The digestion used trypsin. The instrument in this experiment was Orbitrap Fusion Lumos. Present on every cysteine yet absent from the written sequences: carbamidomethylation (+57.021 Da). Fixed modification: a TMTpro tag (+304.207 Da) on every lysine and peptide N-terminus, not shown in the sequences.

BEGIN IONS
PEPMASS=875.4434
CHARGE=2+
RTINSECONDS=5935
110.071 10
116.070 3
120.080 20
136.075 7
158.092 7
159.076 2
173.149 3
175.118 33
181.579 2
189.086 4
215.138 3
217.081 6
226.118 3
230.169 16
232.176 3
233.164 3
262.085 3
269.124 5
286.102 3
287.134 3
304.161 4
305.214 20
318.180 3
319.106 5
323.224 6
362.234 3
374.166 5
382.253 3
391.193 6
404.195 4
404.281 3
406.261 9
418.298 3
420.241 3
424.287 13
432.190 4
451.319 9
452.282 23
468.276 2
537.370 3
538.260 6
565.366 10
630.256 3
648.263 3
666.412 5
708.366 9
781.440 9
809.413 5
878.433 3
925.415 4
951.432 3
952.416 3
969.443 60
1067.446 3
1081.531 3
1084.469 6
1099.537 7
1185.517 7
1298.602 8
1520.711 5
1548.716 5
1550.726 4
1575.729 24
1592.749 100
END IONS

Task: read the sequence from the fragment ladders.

The precursor has m/z 875.4434 and charge 2+, which gives a neutral mass of 1748.872 Da.

y-ion series, C-terminus onward, starting at 19.018 (water plus a proton):
y1 175.118: +156.100 = R
y2 304.161: +129.043 = E
y3 391.193: +87.032 = S
y4 538.260: +147.067 = F
y6 708.366: +170.106 = a gap, perhaps A + V, or G + L/I
y7 809.413: +101.047 = T
y8 969.443: +160.030 = C(+57.02)
y9 1084.469: +115.026 = D
y10 1185.517: +101.048 = T
y11 1298.602: +113.085 = L/I
From the end of the y ladder to the whole peptide (MH+): 451.28 = F with the terminal +304.21

Stepping through the b ions from the N-terminus, beginning from a proton (1.007):
b1 452.282: +451.275 = F with the terminal +304.21
b2 565.366: +113.084 = L/I
b3 666.412: +101.046 = T
b4 781.440: +115.028 = D
b ion 1099.537: +318.097 = a gap, not read here

Given the precursor mass, the b ion at 1099.537 and the y ion at 708.366 break bonds that are 57.02 apart: G
Given the precursor mass, the b ion at 1099.537 and the y ion at 538.260 break bonds that are 113.09 apart: L/I

FITDCTGLFSER matches; calculated mass 1748.873 Da. The ladders do not distinguish L from I.

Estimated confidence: 0.99
Identified fragments:
120.08,imm. F
158.09,y1-17
159.08,int TG
175.12,y1
189.09,int TD-28
215.14,int IT
217.08,int TD
262.09,int CT
287.13,y2-17
304.16,y2
305.21,intact tag
318.18,int GLF
319.11,int CTG
374.17,y3-17
391.19,y3
424.29,a1
432.19,int CTGL
452.28,b1
537.37,a2
538.26,y4
565.37,b2
666.41,b3
708.37,y6
781.44,b4
809.41,y7
951.43,y8-18
952.42,y8-17
969.44,y8
1067.45,y9-17
1081.53,b7-18
1084.47,y9
1099.54,b7
1185.52,y10
1298.60,y11